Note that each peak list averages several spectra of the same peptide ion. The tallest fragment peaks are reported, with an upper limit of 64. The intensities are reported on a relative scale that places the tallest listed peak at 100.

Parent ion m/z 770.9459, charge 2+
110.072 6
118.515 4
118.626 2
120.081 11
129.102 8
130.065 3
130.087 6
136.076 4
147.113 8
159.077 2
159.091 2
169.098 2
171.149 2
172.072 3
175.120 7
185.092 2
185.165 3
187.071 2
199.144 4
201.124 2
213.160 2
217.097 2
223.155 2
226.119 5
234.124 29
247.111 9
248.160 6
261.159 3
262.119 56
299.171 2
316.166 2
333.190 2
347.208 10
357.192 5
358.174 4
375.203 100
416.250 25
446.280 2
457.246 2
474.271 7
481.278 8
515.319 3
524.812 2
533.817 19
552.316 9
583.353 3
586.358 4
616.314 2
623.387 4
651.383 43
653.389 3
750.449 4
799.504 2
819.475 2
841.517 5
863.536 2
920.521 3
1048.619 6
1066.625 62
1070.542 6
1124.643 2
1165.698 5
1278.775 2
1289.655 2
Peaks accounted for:
ion	m/z
y1 +K	147.113
y2 +T	248.160
y4 +PA	416.250
y5 +V	515.319
y6 +A	586.358
b2 +NF	262.119
b3 +L	375.203
b4 +V	474.271
y1-H2O	129.102
y1-NH3	130.087
b3-H2O	357.192
b3-NH3	358.174
b4-NH3	457.246
a2	234.124
a3	347.208
a4	446.280
int(PA)	169.098
int(LV-CO)	185.165
int(LV)	213.160
int(PQ)	226.119
int(FL)	261.159
imm F	120.081
Proposed peptides:
1) NFLVPQGK[+71.0371]AVPATK, probability 99%
Mods: propionamide on K8 | Formula: C71H117N19O19 | Monoisotopic mass: 1539.8773 Da | Bonds covered: 8 of 13 | Protein: Large ribosomal subunit protein bL9 (rplI, P0A7R1) | Location: 28-41 | Organism: Escherichia coli | Residues whose order the peaks leave open: N1-F2, P5-K8, P11-A12

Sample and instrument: The sample was sourced from Escherichia coli. Method used for fragmentation: HCD.